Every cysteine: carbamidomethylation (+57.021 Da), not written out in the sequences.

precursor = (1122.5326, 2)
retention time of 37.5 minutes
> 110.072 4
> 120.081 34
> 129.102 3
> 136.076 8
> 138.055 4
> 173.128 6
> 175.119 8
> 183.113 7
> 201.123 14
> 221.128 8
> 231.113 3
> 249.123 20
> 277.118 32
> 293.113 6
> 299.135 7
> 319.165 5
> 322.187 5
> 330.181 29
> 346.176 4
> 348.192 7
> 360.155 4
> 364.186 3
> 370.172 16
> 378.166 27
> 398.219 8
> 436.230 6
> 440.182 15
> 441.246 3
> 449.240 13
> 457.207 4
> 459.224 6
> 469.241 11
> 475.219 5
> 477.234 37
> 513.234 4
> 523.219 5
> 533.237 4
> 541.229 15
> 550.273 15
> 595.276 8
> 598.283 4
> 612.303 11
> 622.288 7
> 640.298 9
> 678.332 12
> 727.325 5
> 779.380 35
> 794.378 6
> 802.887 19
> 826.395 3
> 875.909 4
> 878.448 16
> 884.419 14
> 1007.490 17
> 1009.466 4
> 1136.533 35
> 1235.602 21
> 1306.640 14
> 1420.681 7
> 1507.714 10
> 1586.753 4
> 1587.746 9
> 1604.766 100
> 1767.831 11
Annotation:
- Imm-F, 120.081
- Imm-Y, 136.076
- a(2), 173.128
- y(1), 175.119
- b(2)-18, 183.113
- b(2), 201.123
- internal TF-28, 221.128
- internal TF-18, 231.113
- internal TF, 249.123
- internal FE, 277.118
- internal EY, 293.113
- internal PSN, 299.135
- y(2), 322.187
- b(3)-18, 330.181
- b(3), 348.192
- internal TFE-18, 360.155
- internal PSNA, 370.172
- internal TFE, 378.166
- y(3), 436.230
- internal FEY, 440.182
- a(4), 449.240
- b(4)-18, 459.224
- internal PSNAV, 469.241
- b(4), 477.234
- internal TFEY, 541.229
- y(4), 550.273
- internal PSNAVE, 598.283
- a(5), 612.303
- b(5)-18, 622.288
- b(5), 640.298
- y(5), 678.332
- y(6), 779.380
- y(14)-17(2+), 794.378
- y(14)(2+), 802.887
- y(15)-17(2+), 875.909
- y(7), 878.448
- y(15)(2+), 884.419
- y(8), 1007.490
- b(9), 1009.466
- y(9), 1136.533
- y(10), 1235.602
- y(11), 1306.640
- y(12), 1420.681
- y(13), 1507.714
- y(14)-18, 1586.753
- y(14)-17, 1587.746
- y(14), 1604.766
- y(15), 1767.831
Peptide call: VTFEYPSNAVEEVTQNNFR (confidence 0.99)
Theoretical neutral mass: 2243.0495 Da
Precursor error: +0.5 ppm
Explained intensity: 91%
Protein match: Inter-alpha-trypsin inhibitor heavy chain H4 (ITIH4, Q14624)
Position in protein: 465-483
Organism: Homo sapiens
Order not shown by the fragments: V1-T2

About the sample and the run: The material is from Homo sapiens. Conditions of this sample: material: blood plasma; clinical group: obesity; extract: undepleted plasma digest. Acquired with HCD fragmentation.